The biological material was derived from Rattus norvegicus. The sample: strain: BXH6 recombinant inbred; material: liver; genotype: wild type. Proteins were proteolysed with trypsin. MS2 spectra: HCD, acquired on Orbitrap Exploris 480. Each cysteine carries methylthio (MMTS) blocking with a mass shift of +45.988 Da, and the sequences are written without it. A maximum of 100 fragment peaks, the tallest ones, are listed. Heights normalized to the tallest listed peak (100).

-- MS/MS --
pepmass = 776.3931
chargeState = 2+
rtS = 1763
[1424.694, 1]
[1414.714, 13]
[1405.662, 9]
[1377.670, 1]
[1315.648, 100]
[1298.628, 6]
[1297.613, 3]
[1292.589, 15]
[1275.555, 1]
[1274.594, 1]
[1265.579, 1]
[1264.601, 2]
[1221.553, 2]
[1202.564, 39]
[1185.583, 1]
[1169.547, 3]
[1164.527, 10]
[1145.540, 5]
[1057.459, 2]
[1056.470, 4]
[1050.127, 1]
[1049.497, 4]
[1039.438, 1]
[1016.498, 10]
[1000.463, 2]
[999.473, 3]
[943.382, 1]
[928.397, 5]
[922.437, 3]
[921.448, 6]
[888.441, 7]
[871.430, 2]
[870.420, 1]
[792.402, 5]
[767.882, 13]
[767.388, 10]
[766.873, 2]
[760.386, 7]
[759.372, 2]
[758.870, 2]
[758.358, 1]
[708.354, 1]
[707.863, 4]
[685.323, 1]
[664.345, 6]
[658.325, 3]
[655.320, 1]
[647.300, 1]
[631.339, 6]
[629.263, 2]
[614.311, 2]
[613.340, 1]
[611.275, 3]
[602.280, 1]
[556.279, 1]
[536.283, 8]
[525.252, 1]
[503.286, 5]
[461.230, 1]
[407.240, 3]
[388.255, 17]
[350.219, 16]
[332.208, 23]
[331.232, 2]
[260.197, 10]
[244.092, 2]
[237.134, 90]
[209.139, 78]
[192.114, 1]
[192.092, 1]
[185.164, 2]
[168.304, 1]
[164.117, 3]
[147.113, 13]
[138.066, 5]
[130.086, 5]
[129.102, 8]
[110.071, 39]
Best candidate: HVLGEQQEQDGALK 0.99
Modified residues: none | Intensity explained: 91% | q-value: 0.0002 | Neutral mass: 1550.772 Da
Matched peaks:
147.11,y1
260.20,y2
331.23,y3
388.26,y4
503.29,y5
631.34,y6
760.39,y7
888.44,y8
1016.50,y9
1145.54,y10
1202.56,y11
1315.65,y12
658.33,y12²⁺
1414.71,y13
707.86,y13²⁺
237.13,b2
350.22,b3
407.24,b4
536.28,b5
664.35,b6
792.40,b7
921.45,b8
461.23,b8²⁺
1049.50,b9
525.25,b9²⁺
1164.53,b10
1221.55,b11
611.28,b11²⁺
1292.59,b12
1405.66,b13
129.10,y1-H2O
130.09,y1-NH3
614.31,y6-NH3
870.42,y8-H2O
999.47,y9-NH3
1298.63,y12-NH3
332.21,b3-H2O
602.28,b11-H2O²⁺
1275.56,b12-NH3
209.14,a2
1377.67,a13
767.39,p-H2O²⁺
767.88,p-NH3²⁺
244.09,int(QD)
110.07,H immonium